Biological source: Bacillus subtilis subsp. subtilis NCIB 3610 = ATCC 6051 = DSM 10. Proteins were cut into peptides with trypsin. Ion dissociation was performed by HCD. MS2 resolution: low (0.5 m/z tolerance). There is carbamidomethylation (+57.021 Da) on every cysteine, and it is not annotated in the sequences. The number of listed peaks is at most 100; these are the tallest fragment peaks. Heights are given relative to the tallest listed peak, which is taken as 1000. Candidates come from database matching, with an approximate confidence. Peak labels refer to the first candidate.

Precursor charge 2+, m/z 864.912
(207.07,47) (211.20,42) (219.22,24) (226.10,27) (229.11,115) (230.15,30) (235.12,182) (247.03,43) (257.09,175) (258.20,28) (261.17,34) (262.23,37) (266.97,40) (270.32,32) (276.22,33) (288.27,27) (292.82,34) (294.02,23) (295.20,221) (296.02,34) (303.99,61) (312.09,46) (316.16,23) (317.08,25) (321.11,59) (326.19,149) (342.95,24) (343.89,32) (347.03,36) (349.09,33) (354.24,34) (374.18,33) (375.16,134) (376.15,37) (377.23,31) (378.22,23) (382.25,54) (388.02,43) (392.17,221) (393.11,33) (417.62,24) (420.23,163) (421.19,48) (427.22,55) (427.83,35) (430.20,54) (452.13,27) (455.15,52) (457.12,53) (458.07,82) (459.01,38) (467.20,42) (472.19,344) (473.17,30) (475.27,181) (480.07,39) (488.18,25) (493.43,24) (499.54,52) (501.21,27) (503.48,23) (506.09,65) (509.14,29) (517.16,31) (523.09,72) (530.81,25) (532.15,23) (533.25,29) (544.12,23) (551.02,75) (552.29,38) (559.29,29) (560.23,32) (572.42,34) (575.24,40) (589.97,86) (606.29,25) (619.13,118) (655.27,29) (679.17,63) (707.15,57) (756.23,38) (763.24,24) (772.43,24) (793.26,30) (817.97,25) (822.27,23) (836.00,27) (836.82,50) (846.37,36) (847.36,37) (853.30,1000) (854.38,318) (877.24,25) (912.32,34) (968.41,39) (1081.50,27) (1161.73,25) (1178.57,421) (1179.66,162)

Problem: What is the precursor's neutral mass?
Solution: 1727.809 Da [(m/z − 1.00728) × 2].

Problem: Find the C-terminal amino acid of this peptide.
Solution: Arginine, i.e. R.

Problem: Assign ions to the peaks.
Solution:
ion	m/z
y2 +ER	303.99
y3 +A	375.16
y4 +P	472.19
y5 +F	619.13
y6 +H	756.23
y7 +P	853.30
y8 +D	968.41
y9 +L	1081.50
y10 +P	1178.57
y10^2	589.97
b4	257.09
b5 +Y	420.23
b6-H2O	533.25
a4	229.11
a5	392.17
a6	523.09
y3 M+1	376.15
b5 M+1	421.19
y4 M+1	473.17
y7 M+1	854.38
y10 M+1	1179.66

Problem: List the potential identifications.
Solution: AGGAYMPLDPHFPAER
P(correct): 0.99